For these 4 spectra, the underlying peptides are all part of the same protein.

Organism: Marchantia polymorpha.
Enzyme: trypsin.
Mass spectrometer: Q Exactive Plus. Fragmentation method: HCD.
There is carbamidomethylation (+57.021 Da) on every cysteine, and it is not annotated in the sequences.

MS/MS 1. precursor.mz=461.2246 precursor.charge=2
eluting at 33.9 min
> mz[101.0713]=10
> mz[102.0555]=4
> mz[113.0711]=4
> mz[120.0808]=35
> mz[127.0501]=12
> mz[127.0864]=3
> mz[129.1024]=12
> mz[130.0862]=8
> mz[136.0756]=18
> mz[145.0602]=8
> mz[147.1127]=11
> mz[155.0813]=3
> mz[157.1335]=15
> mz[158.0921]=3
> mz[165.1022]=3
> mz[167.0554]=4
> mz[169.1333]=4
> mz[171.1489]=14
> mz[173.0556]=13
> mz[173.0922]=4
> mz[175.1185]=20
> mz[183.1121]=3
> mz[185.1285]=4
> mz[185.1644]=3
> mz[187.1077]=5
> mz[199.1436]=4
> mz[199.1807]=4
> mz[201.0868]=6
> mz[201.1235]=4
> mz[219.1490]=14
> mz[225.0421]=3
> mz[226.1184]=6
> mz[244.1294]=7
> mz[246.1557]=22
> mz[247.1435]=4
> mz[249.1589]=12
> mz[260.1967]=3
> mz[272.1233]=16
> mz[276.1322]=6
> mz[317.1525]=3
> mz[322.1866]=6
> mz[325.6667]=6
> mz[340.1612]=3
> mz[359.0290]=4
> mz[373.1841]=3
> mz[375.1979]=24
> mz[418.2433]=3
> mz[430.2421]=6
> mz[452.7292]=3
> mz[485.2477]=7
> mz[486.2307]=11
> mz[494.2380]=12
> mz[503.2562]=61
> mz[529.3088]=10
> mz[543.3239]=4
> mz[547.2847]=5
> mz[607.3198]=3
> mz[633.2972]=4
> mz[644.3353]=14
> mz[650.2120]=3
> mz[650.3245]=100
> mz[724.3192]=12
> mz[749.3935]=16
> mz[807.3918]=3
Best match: GDVFQEAR, probability 99%
Fragment matches: y5 at 650.3245; y4 at 503.2562; imm. F at 120.0808; y3 at 375.1979; y2 at 246.1557; y1 at 175.1185; b3 at 272.1233; y6 at 749.3935; int(VF-CO) at 219.1490; b2 at 173.0556; y4-NH3 at 486.2307; imm. Q at 101.0713; a2 at 145.0602; a3 at 244.1294; y4-H2O at 485.2477; int(FQ) at 276.1322; y5++ at 325.6667; int(EA) at 201.0868; y5-NH3 at 633.2972; int(EA-CO) at 173.0922; int(VF) at 247.1435; imm. E at 102.0555; y5-NH3++ at 317.1525; y1-NH3 at 158.0921

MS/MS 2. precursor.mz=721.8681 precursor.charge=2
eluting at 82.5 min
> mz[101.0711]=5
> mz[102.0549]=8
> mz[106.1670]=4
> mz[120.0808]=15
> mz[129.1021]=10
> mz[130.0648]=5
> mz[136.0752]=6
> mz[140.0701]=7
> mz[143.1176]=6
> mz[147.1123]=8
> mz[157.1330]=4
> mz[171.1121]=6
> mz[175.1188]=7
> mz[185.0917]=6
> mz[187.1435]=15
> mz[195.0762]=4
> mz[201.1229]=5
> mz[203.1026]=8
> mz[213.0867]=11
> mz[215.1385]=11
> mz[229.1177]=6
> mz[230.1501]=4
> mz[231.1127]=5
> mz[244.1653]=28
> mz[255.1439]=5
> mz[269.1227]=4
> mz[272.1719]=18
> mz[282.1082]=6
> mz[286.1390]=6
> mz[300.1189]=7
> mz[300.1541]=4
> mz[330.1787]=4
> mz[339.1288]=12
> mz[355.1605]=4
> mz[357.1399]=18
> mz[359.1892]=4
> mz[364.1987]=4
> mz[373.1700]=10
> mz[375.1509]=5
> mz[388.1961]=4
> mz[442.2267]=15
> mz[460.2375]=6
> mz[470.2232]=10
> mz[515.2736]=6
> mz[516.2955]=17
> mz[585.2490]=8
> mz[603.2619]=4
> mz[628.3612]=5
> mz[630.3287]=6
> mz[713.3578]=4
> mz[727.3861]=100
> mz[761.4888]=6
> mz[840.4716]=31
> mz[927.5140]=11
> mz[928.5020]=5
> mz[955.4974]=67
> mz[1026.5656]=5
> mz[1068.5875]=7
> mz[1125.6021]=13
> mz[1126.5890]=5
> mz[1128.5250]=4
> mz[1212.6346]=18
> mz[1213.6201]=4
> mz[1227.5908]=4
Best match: ETSGIDLPNPFPR, probability 99%
Fragment matches: y6 at 727.3861; y8 at 955.4974; y7 at 840.4716; b4-H2O at 357.1399; y2 at 272.1719; y11 at 1212.6346; y4 at 516.2955; imm. F at 120.0808; y10 at 1125.6021; b2-H2O at 213.0867; b5-H2O at 470.2232; int(SGID) at 373.1700; b6-H2O at 585.2490; a1 at 102.0549; a2 at 203.1026; y9 at 1068.5875; y1 at 175.1188; b3-H2O at 300.1189; int(ID) at 229.1177; int(GI-CO) at 143.1176; int(GI) at 171.1121; int(GID) at 286.1390; y5 at 630.3287; b4 at 375.1509; int(ID-CO) at 201.1229; y2-NH3 at 255.1439; precursor-NH3++ at 713.3578; b6 at 603.2619; int(TSGI) at 359.1892; y6++ at 364.1987

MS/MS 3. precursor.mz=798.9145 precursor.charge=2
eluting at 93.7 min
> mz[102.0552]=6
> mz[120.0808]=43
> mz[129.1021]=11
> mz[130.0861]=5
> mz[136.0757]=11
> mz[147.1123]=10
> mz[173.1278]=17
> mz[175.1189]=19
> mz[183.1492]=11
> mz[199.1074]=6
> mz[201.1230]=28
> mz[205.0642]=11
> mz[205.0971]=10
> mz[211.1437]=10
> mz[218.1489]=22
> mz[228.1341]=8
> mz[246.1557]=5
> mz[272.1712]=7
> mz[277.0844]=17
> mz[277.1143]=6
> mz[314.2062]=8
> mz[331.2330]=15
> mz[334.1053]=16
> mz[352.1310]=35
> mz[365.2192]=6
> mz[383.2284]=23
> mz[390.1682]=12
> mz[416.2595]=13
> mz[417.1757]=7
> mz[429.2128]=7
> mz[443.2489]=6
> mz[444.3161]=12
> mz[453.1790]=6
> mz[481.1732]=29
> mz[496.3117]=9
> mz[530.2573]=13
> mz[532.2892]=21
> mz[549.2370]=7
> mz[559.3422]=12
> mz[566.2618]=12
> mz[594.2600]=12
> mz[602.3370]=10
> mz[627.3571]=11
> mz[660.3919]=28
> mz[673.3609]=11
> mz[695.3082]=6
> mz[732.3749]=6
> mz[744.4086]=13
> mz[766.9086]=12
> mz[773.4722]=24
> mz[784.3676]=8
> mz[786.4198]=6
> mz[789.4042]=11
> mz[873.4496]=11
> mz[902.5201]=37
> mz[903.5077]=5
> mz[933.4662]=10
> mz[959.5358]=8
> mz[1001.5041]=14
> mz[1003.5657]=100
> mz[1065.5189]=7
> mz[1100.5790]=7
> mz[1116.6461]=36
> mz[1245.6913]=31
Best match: FGM[+15.9949]ELTEITDLLAK, probability 99%
Fragment matches: y9 at 1003.5657; imm. F at 120.0808; y8 at 902.5201; y10 at 1116.6461; b3 at 352.1310; y11 at 1245.6913; b4 at 481.1732; y2-NH3 at 201.1230; y6 at 660.3919; y7 at 773.4722; y2 at 218.1489; int(M[+15.9949]E) at 277.0844; int(GM[+15.9949]E) at 334.1053; y3 at 331.2330; b5-CH4SO at 530.2573; a5 at 566.2618; precursor-CH4SO++ at 766.9086; y4 at 444.3161; b5 at 594.2600; y5 at 559.3422; int(M[+15.9949]EL) at 390.1682; y1-H2O at 129.1021; int(GM[+15.9949]) at 205.0642; b2 at 205.0971; y1 at 147.1123; y3-NH3 at 314.2062; b4-CH4SO at 417.1757; b6 at 695.3082; imm. E at 102.0552; y8-NH3++ at 443.2489; a4 at 453.1790; y1-NH3 at 130.0861

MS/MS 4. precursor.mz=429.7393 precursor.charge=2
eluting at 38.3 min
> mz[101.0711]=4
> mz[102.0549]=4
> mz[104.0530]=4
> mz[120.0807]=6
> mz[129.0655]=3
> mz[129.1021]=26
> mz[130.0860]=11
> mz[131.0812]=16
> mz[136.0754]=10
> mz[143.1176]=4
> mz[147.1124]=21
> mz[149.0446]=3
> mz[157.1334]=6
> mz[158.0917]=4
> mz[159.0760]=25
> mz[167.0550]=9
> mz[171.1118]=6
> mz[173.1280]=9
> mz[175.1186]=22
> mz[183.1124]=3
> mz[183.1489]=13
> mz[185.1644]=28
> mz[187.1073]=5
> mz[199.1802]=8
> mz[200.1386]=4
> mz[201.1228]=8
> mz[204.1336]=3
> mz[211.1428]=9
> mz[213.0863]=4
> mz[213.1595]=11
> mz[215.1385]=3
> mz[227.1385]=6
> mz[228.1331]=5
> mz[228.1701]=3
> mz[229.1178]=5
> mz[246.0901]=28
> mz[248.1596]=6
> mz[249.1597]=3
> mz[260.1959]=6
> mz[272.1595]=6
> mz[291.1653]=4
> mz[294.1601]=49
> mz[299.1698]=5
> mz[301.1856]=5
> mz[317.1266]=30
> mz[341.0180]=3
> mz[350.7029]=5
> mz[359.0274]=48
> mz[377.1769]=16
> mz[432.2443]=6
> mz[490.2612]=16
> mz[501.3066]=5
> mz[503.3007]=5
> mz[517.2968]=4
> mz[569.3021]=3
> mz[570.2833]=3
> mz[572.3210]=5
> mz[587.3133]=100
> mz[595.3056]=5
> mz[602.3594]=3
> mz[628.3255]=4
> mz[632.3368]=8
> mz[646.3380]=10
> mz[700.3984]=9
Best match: SALPLSDR, probability 99%
Fragment matches: y5 at 587.3133; y5++ at 294.1601; b2 at 159.0760; y1 at 175.1186; a2 at 131.0812; y4 at 490.2612; y3 at 377.1769; y6 at 700.3984; b3 at 272.1595; y6++ at 350.7029; y1-NH3 at 158.0917; y5-H2O at 569.3021; y5-NH3 at 570.2833

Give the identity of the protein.
Aminoacyl-transfer RNA synthetases class-II family profile domain-containing protein (AXG93_1913s1870, A0A176WL36).

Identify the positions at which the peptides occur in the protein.
SALPLSDR (77-84), ETSGIDLPNPFPR (355-367), FGMELTEITDLLAK (386-399), GDVFQEAR (435-442).

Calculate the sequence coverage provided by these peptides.
Sequence coverage is 6% (43 of 685 residues).